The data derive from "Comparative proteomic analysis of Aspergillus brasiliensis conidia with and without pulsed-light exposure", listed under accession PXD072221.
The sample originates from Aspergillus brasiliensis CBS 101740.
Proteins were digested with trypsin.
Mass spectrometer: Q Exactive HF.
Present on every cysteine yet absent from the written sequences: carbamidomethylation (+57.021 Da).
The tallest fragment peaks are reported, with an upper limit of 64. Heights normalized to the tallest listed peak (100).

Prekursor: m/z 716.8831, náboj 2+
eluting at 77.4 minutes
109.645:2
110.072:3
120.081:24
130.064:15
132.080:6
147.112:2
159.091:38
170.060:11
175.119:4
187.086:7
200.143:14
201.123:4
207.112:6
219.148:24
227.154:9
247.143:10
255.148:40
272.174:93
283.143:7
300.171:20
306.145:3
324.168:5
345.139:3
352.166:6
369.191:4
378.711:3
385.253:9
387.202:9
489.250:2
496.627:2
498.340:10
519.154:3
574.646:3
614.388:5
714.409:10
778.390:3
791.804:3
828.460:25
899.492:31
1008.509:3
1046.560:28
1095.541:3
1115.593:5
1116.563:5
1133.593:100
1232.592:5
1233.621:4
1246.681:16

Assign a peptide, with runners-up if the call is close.
WLSFANSELLPR
Confidence: very strong

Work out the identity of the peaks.
- y1, 175.119
- y2, 272.174
- y3, 385.253
- y4, 498.340
- y6, 714.409
- y7, 828.460
- y8, 899.492
- y9, 1046.560
- y10, 1133.593
- y11, 1246.681
- b2, 300.171
- b3, 387.202
- y2-NH3, 255.148
- y10-H2O, 1115.593
- y10-NH3, 1116.563
- b3-H2O, 369.191
- int LS, 201.123
- int SFA, 306.145
- immonium F, 120.081
- immonium W, 159.091

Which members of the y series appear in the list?
y1, y2, y3, y4, y6, y7, y8, y9, y10 and y11.